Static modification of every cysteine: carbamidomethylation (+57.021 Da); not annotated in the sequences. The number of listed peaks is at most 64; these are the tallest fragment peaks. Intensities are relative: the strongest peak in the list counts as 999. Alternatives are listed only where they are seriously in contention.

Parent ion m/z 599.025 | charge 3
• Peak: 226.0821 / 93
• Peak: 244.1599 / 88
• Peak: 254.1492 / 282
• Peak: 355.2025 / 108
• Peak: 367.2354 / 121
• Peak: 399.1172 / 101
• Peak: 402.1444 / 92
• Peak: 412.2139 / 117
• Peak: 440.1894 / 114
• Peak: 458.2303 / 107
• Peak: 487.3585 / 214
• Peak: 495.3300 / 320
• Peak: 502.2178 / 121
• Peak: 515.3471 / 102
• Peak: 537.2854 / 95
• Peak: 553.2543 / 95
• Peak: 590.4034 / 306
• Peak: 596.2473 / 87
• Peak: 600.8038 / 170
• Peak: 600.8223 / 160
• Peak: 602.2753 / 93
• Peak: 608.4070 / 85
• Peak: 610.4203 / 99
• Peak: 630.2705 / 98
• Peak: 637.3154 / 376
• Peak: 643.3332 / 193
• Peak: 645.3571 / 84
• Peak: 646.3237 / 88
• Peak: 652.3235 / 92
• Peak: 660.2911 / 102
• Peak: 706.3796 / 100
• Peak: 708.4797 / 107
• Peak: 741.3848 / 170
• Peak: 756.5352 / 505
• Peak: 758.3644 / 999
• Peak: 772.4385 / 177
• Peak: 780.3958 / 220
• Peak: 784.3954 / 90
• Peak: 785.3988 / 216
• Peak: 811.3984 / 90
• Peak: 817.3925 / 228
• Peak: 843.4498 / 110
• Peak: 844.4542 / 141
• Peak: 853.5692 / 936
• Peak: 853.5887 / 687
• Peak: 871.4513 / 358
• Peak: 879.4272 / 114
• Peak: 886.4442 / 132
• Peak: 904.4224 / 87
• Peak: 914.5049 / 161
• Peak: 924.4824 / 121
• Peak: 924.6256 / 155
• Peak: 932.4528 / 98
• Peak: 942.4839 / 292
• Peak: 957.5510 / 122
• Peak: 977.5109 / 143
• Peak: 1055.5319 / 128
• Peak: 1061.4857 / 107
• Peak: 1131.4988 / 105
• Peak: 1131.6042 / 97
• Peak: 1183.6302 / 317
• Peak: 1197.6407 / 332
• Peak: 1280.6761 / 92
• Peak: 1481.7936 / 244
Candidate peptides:
- KITQGDDLAPGVLKIVK [0.90]
Molecular formula: C81H143N21O24 | Bond coverage: 6 of 16 | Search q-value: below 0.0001 | Protein match: DNA-directed RNA polymerase subunit beta (rpoB, P0A8V4) | Position in protein: 1035-1051 | Organism: Escherichia coli | Order taken from the database: K1-D6, G11-L13, K14-K17
Marked peaks:
254.1492	internal PGV
367.2354	internal PGVL
487.3585	y(4)
495.3300	internal PGVLK
608.4070	internal PGVLKI
643.3332	b(6)
756.5352	y(7)
758.3644	b(7)
843.4498	a(8)
853.5887	y(8)
871.4513	b(8)
924.4824	b(9)-H2O
924.6256	y(9)
942.4839	b(9)

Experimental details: The study's record names Saccharomyces cerevisiae and Escherichia coli str. K-12 substr. W3110. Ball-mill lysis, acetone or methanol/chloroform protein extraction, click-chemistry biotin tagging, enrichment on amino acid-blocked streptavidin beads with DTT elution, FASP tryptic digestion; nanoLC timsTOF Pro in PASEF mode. The protease here was trypsin. The mass spectrometer used for acquisition was Bruker Daltonics timsTOF series.